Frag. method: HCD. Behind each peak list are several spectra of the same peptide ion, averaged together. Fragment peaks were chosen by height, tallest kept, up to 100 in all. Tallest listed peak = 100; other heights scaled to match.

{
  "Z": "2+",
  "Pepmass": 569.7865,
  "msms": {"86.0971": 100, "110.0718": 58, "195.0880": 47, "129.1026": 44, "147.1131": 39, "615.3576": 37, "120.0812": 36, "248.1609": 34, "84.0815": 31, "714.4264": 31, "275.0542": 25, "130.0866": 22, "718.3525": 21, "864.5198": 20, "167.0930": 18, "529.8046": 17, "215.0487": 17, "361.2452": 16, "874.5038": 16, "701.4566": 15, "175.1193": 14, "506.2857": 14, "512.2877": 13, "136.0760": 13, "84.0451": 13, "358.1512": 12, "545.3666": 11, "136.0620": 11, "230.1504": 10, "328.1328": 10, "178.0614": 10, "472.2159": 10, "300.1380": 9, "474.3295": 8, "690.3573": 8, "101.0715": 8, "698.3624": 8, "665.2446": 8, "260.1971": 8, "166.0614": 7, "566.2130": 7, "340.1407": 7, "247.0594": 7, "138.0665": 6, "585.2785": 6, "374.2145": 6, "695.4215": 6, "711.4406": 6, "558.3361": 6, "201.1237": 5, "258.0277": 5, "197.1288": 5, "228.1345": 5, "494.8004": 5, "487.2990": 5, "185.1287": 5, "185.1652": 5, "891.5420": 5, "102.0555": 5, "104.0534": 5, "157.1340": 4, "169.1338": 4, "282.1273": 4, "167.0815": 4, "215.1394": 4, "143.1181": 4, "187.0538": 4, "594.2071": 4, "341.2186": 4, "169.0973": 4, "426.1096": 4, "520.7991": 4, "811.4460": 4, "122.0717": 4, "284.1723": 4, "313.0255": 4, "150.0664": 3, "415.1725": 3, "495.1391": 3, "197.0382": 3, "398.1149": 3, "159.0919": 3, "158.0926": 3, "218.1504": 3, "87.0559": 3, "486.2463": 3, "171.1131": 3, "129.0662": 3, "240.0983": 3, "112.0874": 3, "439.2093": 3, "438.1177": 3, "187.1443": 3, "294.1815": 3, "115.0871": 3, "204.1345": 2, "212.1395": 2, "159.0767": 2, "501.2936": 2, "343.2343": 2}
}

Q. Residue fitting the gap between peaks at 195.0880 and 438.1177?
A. Spacing 243.0297 -> tyrosine (Y) with phosphorylation, residue mass 243.0297.

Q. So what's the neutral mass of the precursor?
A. Neutral mass: 1137.558 Da; formula: (m/z − 1.00728) × 2.

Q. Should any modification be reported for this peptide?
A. Yes; phosphorylation on Y3.

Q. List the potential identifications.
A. GHY[+79.9663]GVALLTK
Reliability: 99%

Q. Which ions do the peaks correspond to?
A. 147.1131: y1; 248.1609: y2; 361.2452: y3; 474.3295: y4; 545.3666: y5; 701.4566: y7; 195.0880: b2; 438.1177: b3; 495.1391: b4; 594.2071: b5; 665.2446: b6; 129.1026: y1-18; 130.0866: y1-17; 230.1504: y2-18; 343.2343: y3-18; 167.0930: a2; 566.2130: a5; 520.7991: prec-98^2+; 228.1345: internal-GVA; 341.2186: internal-GVAL; 84.0815: imm. K-17; 86.0971: imm. L/I; 110.0718: imm. H; 136.0760: imm. Y